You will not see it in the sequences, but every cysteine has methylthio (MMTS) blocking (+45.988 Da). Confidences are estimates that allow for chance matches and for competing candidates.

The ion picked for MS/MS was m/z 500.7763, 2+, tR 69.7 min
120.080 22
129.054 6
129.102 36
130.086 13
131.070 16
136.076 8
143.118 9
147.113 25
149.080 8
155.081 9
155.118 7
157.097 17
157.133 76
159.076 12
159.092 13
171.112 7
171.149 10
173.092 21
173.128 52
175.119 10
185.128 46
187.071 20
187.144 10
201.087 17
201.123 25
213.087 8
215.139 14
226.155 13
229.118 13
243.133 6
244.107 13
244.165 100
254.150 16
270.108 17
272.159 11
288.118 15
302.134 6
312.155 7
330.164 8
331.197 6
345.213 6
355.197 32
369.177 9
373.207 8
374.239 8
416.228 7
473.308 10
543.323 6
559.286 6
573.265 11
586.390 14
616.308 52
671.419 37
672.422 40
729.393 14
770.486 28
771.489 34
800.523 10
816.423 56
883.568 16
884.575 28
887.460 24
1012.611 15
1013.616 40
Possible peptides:
- LASLGWEPK [confident, 99%]
Calculated monoisotopic mass: 999.5389 Da | Mass error: -0.9 ppm | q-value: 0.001 | Source protein: GDP-L-fucose synthase (MARPO_0064s0048, A0A2R6WRC1) | Position in protein: 282-290 | Taxon: Marchantia polymorpha | Measured neutral mass: 999.538 Da | Residues the ladder does not order: none
Fragment matches:
147.11	y1+
244.17	y2+
373.21	y3+
559.29	y4+
616.31	y5+
729.39	y6+
816.42	y7+
887.46	y8+
185.13	b2+
272.16	b3+
129.10	y1-H2O+
130.09	y1-NH3+
226.16	y2-H2O+
355.20	y3-H2O+
254.15	b3-H2O+
157.13	a2+
159.09	immonium W
Probable co-eluting peptide: VGETVELVGLRPTK/3 at m/z 499.96, with b2+ 157.10, y3+ 345.21, y6+ 671.42, y7+ 770.49, y8+ 883.57, y9+ 1012.61

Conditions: Sample organism: Marchantia polymorpha. Proteins were proteolysed with trypsin. Fragmentation was carried out by HCD, with Orbitrap Exploris 480 as the instrument.